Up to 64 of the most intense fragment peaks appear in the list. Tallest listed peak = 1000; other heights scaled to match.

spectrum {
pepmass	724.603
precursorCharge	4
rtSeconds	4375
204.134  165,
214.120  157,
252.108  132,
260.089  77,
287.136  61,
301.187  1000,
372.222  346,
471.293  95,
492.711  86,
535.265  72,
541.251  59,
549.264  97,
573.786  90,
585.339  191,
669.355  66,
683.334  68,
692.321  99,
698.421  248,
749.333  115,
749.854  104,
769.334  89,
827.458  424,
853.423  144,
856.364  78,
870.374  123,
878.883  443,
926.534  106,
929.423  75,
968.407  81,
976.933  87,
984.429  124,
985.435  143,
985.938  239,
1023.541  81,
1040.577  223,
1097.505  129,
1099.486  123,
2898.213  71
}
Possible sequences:
#1 NHKEEMSQLTGQNSGDVNVEINVAPGK - confident
Modifications: none | Calculated mass: 2894.3828 Da | Explained intensity: 86% | Bonds covered: 17 of 26 | Protein match: Keratin, type I cytoskeletal 9 (KRT9, P35527) | Taxon: Homo sapiens | Order not shown by the fragments: N1-H2, K3-M6, T10-Q12, S14-D16, G26-K27
Assignments: 301.187 y3, 878.883 b16^2, 827.458 y8, 372.222 y4, 698.421 y7, 985.938 b18^2 iso1, 1040.577 y10, 585.339 y6, 204.134 y2, 214.120 VN internal, 985.435 b18^2, 252.108 b2, 1097.505 b9, 984.429 b8, 1099.486 b20^2, 870.374 b16-NH3^2, 749.333 b13^2, 926.534 y9, 692.321 b12^2, 549.264 b9^2, 471.293 y5, 769.334 b6, 976.933 b18-NH3^2, 492.711 b8^2, 1023.541 y10-NH3, 856.364 b7, 260.089 SGD internal, 287.136 TGQ internal

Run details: Derived from Mus musculus. Digestion protease: trypsin. Recorded with HCD fragmentation (instrument: Orbitrap Exploris 480).